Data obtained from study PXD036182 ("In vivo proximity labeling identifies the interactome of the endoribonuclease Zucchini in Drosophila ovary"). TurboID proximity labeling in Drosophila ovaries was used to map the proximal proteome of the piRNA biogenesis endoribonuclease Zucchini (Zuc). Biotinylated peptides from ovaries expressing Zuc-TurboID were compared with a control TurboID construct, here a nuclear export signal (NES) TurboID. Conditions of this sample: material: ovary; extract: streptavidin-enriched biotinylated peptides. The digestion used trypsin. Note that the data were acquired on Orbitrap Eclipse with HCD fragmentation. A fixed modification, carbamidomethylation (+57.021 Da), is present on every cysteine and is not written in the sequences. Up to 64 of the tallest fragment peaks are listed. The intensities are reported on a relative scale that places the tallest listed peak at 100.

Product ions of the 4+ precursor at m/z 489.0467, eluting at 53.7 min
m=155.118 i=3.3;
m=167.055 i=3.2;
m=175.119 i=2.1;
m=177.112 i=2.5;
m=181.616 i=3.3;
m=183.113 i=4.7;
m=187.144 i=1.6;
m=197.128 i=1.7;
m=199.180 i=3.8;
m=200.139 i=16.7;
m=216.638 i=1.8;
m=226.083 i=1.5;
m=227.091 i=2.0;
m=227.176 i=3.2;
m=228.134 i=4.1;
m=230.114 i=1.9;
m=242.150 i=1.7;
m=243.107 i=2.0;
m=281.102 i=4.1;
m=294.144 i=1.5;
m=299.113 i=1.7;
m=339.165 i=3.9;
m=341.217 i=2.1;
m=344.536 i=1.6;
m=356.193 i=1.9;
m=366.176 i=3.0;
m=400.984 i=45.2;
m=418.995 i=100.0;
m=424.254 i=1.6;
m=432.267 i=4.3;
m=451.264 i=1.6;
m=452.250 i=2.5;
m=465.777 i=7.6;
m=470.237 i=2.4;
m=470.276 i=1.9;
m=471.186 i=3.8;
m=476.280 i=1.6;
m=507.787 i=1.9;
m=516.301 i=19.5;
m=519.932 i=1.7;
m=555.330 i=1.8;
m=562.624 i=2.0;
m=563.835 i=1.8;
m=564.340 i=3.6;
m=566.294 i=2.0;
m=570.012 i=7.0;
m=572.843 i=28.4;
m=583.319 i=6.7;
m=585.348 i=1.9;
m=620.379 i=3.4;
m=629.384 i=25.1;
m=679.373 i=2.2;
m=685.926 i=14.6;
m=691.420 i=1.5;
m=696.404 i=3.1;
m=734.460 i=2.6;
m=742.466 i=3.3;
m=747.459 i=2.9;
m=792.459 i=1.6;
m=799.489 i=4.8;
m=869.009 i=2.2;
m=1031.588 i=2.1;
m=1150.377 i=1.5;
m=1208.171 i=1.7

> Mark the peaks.
175.119 is y1, 199.180 is int. LL-CO, 200.139 is a2, 216.638 is y3^2, 227.176 is int. LL, 228.134 is b2, 242.150 is int. LQ, 243.107 is int. QN, 339.165 is b3-NH3, 341.217 is int. NLL, 344.536 is y9^3, 356.193 is b3, 432.267 is y3, 465.777 is y8^2, 470.237 is b4, 507.787 is y9-NH3^2, 516.301 is y9^2, 563.835 is y10-H2O^2, 566.294 is b5-NH3, 572.843 is y10^2, 583.319 is b5, 620.379 is y11-H2O^2, 629.384 is y11^2, 679.373 is b6-NH3, 685.926 is y12^2, 696.404 is b6, 742.466 is y13^2, 792.459 is b7-NH3, 799.489 is y14^2, 1031.588 is y9

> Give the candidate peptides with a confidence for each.
NLQNLLILTAIKADRTR (0.99)

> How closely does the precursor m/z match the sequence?
m/z (calc) = 489.0455; error = +2.4 ppm.